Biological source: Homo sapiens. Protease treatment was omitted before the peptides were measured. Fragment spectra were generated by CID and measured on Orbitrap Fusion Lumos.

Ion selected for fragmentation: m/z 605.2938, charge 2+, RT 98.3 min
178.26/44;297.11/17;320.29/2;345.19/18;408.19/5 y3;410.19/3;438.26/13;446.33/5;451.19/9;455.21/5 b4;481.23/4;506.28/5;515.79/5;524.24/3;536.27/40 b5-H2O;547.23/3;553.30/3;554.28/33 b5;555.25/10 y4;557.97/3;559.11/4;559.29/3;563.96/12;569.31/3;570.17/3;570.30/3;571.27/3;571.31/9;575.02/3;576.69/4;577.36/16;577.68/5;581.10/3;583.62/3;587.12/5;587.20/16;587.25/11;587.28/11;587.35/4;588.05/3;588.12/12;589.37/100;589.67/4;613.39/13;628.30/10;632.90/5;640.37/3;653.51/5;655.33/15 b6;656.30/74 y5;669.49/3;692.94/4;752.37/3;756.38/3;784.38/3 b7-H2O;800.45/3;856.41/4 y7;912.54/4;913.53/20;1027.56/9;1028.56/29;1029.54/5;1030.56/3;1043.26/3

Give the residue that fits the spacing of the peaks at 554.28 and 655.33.
With a residue mass of 101.05, threonine (T) matches the gap of 101.05.

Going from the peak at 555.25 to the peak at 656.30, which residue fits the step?
The gap equals 101.05 and corresponds to threonine (T), which has a residue mass of 101.05.

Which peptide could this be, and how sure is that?
(-17.03)-QEITVTFNQF
Confidence: 99%

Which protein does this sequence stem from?
Stabilin-1 (STAB1, Q9NY15), residues 449 to 458.

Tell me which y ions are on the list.
y3, y4, y5 and y7.